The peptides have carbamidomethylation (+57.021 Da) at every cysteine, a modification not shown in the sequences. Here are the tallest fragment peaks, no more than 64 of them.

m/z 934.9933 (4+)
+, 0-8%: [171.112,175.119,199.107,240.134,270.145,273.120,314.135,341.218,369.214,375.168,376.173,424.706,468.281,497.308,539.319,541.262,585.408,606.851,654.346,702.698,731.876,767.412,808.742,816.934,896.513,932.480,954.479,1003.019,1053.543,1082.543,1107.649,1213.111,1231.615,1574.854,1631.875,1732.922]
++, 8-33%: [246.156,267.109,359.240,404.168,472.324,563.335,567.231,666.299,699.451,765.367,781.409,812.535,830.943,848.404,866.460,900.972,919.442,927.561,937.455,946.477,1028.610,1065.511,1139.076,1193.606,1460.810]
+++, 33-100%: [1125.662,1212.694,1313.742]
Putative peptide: (+42.01)-SHHYVVTAQKPTAVVACLTGNFTSPTDLNLIIAR (prob. 99%)
Modified residues: acetylation on the N-terminus | Chemical formula: C166H266N46O50S | Share of listed intensity explained: 93% | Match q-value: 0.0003 | Species: Drosophila melanogaster | Residues the ladder does not order: S1-H2, T7-A8, P11-A13
Fragment annotation: internal AV = 171.11; y1 = 175.12; internal PT = 199.11; y2 = 246.16; b2 = 267.11; internal PTA = 270.15; internal TGN = 273.12; internal PTD = 314.14; internal LNL = 341.22; y3 = 359.24; internal PTAV = 369.21; internal CLT = 375.17; a3 = 376.17; b3 = 404.17; b7-18^2+ = 424.71; internal PTAVV = 468.28; y4 = 472.32; internal PTAVVA = 539.32; internal PTDLN = 541.26; y10^2+ = 563.34; b4 = 567.23; y5 = 585.41; y11^2+ = 606.85; internal PTDLNL = 654.35; b5 = 666.30; y6 = 699.45; b19^3+ = 702.70; b13^2+ = 731.88; b6 = 765.37; b14^2+ = 781.41; b22^3+ = 808.74; y7 = 812.54; b15^2+ = 830.94; b7-18 = 848.40; b16^2+ = 866.46; b8-18 = 919.44; y8 = 927.56; b8 = 937.46; b17^2+ = 946.48; b18^2+ = 1003.02; y9 = 1028.61; b19^2+ = 1053.54; b9 = 1065.51; y10-18 = 1107.65; y10 = 1125.66; b21^2+ = 1139.08; b10 = 1193.61; y11 = 1212.69; y12 = 1313.74; y13 = 1460.81; y14 = 1574.85; y15 = 1631.88; y16 = 1732.92

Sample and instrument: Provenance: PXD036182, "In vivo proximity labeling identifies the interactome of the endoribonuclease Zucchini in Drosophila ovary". This one is from Drosophila melanogaster. Digestion: trypsin. Mass spectrometer Orbitrap Eclipse, fragmentation HCD.